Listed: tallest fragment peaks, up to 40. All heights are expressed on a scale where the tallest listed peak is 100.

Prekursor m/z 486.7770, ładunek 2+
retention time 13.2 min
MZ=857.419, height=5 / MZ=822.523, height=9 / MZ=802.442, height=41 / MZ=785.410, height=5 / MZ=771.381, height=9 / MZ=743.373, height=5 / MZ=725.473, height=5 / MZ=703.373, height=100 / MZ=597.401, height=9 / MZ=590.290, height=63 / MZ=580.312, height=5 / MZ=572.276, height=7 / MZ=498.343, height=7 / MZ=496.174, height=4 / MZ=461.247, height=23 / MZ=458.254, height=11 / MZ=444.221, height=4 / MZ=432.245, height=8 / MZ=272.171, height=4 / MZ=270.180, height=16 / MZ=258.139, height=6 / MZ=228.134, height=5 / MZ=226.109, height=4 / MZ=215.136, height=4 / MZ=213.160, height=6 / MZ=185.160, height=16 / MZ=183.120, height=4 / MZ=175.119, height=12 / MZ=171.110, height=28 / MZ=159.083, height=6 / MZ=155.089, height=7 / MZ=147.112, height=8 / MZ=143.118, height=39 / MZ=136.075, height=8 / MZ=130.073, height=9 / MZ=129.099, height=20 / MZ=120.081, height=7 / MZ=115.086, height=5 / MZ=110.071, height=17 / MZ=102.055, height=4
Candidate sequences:
1. GLVLENTAR (prob. 99%)
PTMs: none; Calculated monoisotopic mass: 971.5400 Da; Mass error: -0.6 ppm; Matched intensity: 63%; Bond coverage: 5 of 8; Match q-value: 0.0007; Stretches of unproven order: G1-L2, N6-A8
Peak annotations: 175.119 is y1 +R | 461.247 is y4 +NTA | 590.290 is y5 +E | 703.373 is y6 +L | 802.442 is y7 +V | 171.110 is b2 +GL | 270.180 is b3 +V | 444.221 is y4-NH3 | 572.276 is y5-H2O | 785.410 is y7-NH3 | 143.118 is a2 | 213.160 is LV internal | 102.055 is E immonium

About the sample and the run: Proteins were cut into peptides with trypsin.